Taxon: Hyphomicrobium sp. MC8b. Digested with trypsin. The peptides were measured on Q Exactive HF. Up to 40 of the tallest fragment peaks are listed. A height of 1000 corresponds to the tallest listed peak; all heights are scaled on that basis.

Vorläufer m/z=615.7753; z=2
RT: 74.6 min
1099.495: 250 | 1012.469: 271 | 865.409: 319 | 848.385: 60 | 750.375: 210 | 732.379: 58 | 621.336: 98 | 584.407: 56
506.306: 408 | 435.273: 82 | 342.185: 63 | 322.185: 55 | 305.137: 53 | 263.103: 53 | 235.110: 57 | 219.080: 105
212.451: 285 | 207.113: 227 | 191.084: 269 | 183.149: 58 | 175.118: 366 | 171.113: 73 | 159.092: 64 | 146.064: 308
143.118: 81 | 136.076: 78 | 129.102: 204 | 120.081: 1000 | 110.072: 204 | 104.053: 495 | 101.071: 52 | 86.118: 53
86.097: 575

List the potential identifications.
1. MSFDEN(+0.98)ALFR 0.99

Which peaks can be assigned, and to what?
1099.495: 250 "y9" | 1012.469: 271 "y8" | 865.409: 319 "y7" | 848.385: 60 "y7-NH3" | 750.375: 210 "y6" | 732.379: 58 "y6-H2O" | 621.336: 98 "y5" | 584.407: 56 "unknown"
506.306: 408 "y4" | 435.273: 82 "y3" | 342.185: 63 "unknown" | 322.185: 55 "y2" | 305.137: 53 "unknown" | 263.103: 53 "internal-FD" | 235.110: 57 "unknown" | 219.080: 105 "b2"
212.451: 285 "unknown" | 207.113: 227 "unknown" | 191.084: 269 "a2" | 183.149: 58 "unknown" | 175.118: 366 "y1" | 171.113: 73 "unknown" | 159.092: 64 "unknown" | 146.064: 308 "unknown"
143.118: 81 "unknown" | 136.076: 78 "unknown" | 129.102: 204 "unknown" | 120.081: 1000 "imm F" | 110.072: 204 "unknown" | 104.053: 495 "imm M" | 101.071: 52 "unknown" | 86.118: 53 "unknown"
86.097: 575 "imm L/I"

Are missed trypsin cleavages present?
Zero.

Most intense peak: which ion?
The peak at m/z 120.081 comes from imm F, that is, the immonium ion of phenylalanine.

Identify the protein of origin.
Succinate--CoA ligase [ADP-forming] subunit beta (sucC, A0A1I7NRW1, Hyphomicrobium facile), residues 215 to 224.

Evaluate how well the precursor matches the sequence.
The calculated m/z comes out at 615.7766, for an error of -2.1 ppm.